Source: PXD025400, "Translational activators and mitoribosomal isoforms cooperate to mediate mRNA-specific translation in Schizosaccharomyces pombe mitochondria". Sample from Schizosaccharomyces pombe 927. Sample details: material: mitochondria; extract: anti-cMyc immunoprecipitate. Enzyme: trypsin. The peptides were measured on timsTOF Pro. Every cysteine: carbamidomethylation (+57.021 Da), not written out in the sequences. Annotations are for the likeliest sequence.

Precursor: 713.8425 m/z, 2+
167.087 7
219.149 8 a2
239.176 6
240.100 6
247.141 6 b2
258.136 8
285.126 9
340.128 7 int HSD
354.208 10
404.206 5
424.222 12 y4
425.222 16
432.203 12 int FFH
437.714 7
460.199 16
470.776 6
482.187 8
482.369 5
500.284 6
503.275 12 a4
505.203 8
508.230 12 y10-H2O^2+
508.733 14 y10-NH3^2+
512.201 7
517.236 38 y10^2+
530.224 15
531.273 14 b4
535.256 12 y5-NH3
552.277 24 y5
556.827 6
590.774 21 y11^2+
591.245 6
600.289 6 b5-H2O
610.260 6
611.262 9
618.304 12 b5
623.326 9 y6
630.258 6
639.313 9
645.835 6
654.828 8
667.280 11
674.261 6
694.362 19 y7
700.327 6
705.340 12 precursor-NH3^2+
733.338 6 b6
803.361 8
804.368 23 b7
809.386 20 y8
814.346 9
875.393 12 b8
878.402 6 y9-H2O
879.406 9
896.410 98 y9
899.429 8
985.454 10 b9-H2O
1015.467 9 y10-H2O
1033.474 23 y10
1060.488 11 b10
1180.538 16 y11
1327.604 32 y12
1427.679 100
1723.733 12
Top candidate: VFFHSDAAQGYGK
Match confidence: 99%
Alternatives: none
PTMs: none; Monoisotopic mass: 1425.6677 Da; Precursor mass error: +1.9 ppm; Intensity explained: 58%; Bond coverage: 10 of 12; Protein: Probable cysteine desulfurase, mitochondrial (SPBC21D10.11c, O74351); Residues: 272-284; Protein's organism: Schizosaccharomyces pombe; Residues whose order the peaks leave open: Y11-K13